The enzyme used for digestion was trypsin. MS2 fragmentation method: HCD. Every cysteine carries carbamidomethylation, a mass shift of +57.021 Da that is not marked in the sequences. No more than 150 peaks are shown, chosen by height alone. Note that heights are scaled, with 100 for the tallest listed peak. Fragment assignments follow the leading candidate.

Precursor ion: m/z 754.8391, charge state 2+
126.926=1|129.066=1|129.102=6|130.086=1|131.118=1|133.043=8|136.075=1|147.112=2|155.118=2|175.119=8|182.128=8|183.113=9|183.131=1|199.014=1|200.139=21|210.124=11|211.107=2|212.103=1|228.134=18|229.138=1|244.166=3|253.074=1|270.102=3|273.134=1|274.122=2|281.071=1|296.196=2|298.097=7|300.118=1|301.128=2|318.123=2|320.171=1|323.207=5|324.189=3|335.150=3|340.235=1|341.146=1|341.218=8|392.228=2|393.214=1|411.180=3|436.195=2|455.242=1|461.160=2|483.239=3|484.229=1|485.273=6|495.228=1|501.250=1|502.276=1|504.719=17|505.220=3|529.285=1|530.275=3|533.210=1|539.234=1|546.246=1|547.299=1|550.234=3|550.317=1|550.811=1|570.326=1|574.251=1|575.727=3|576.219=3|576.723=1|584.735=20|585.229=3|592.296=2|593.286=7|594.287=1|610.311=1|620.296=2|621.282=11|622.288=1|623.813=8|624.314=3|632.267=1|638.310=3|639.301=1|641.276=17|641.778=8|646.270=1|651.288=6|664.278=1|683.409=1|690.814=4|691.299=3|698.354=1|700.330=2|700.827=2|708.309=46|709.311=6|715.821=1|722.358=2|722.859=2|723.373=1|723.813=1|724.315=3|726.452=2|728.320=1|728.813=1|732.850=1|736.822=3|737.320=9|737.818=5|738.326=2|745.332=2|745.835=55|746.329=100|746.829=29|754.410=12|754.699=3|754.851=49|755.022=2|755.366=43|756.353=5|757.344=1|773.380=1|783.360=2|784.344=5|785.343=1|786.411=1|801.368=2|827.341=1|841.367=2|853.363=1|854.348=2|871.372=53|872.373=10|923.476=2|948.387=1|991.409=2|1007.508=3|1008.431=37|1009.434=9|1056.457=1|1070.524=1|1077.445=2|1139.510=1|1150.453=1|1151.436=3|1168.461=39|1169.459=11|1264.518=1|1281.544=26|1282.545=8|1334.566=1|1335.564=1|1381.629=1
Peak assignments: 175.119 [y1], 335.150 [y2], 436.195 [y3], 550.234 [y4], 651.288 [y5], 708.309 [y6], 871.372 [y7], 1008.431 [y8], 504.719 [y8 2+], 1168.461 [y9], 584.735 [y9 2+], 1281.544 [y10], 641.276 [y10 2+], 690.814 [y11 2+], 228.134 [b2], 341.218 [b3], 501.250 [b4], 638.310 [b5], 801.368 [b6], 1334.566 [b11], 318.123 [y2-NH3], 533.210 [y4-NH3], 853.363 [y7-H2O], 854.348 [y7-NH3], 991.409 [y8-NH3], 1150.453 [y9-H2O], 1151.436 [y9-NH3], 575.727 [y9-H2O 2+], 576.219 [y9-NH3 2+], 1264.518 [y10-NH3], 632.267 [y10-H2O 2+], 210.124 [b2-H2O], 211.107 [b2-NH3], 323.207 [b3-H2O], 324.189 [b3-NH3], 483.239 [b4-H2O], 620.296 [b5-H2O], 621.282 [b5-NH3], 783.360 [b6-H2O], 784.344 [b6-NH3], 841.367 [b7-NH3], 1056.457 [b9-NH3], 200.139 [a2], 610.311 [a5], 773.380 [a6], 745.835 [prec-H2O 2+], 746.329 [prec-NH3 2+], 270.102 [int CH-CO], 273.134 [int HY-CO], 274.122 [int IC], 298.097 [int CH], 301.128 [int HY], 411.180 [int ICH], 461.160 [int CHY], 133.043 [imm. C(cam)], 136.075 [imm. Y], 229.138 [b2 isotope], 505.220 [y8 2+ isotope], 576.723 [y9-NH3 2+ isotope], 622.288 [b5-NH3 isotope], 641.778 [y10 2+ isotope], 709.311 [y6 isotope], 746.829 [prec-NH3 2+ isotope], 785.343 [b6-NH3 isotope], 872.373 [y7 isotope], 1009.434 [y8 isotope], 1169.459 [y9 isotope], 1282.545 [y10 isotope], 1335.564 [b11 isotope]
Top candidate: QVICHYGTNTCR (prob. 99%)
Modifications: only the fixed ones
Matched intensity: 73%
Bond coverage: 11 of 11
Measured neutral mass: 1507.664 Da